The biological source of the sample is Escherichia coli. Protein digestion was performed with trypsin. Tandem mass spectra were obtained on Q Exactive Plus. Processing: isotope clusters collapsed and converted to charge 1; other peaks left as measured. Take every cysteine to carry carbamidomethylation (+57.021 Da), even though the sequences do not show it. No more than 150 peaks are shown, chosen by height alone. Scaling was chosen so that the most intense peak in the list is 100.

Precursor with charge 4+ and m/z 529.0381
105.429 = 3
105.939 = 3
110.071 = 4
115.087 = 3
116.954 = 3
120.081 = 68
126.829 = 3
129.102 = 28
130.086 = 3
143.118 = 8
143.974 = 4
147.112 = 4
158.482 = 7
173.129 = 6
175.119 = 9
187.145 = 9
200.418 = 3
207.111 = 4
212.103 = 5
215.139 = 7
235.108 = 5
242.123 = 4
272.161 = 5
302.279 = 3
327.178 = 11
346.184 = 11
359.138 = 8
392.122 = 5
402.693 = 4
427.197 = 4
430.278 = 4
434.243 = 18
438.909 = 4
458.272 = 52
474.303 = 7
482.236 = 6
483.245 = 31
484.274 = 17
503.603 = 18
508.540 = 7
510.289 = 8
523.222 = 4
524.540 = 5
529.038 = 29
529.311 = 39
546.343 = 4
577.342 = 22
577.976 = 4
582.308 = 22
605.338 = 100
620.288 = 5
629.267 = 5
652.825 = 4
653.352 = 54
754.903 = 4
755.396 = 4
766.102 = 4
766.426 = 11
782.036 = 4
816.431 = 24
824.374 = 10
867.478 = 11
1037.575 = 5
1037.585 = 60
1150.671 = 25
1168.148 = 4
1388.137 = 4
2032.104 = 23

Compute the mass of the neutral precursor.
Multiplying (m/z − 1.00728) by 4 gives a neutral mass of 2112.123 Da.

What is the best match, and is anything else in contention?
RSTIFPNM(ox)IGLTIAVHNGR
Certainty: very high

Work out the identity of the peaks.
imm H 110.071, imm F 120.081, y1 175.119, int. TI-CO 187.145, int. PN 212.103, int. TI 215.139, y4²⁺ 242.123, int. GLT 272.161, y6²⁺ 327.178, y3 346.184, int. PNM(ox) 359.138, a4 430.278, y8²⁺ 434.243, b4 458.272, b8²⁺ 482.236, y4 483.245, y14³⁺ 503.603, y10-H2O²⁺ 510.289, parent-H2O⁴⁺ 524.540, parent⁴⁺ 529.038, a5 577.342, y5 582.308, b5 605.338, y6 653.352, y14²⁺ 754.903, y7 766.426, b7 816.431, y8 867.478, y10 1037.585, y11 1150.671

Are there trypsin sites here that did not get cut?
Yes: after R1 (1 in all).

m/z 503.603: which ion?
Ion: y14³⁺. m/z: 503.603. Corresponds to the last 14 residues (PNMIGLTIAVHNGR), charge 3+.

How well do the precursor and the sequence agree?
Calc. m/z 529.0388, error -1.4 ppm.

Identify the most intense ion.
Identity of m/z 605.338: b5 - the first 5 residues (RSTIF), charge 1+.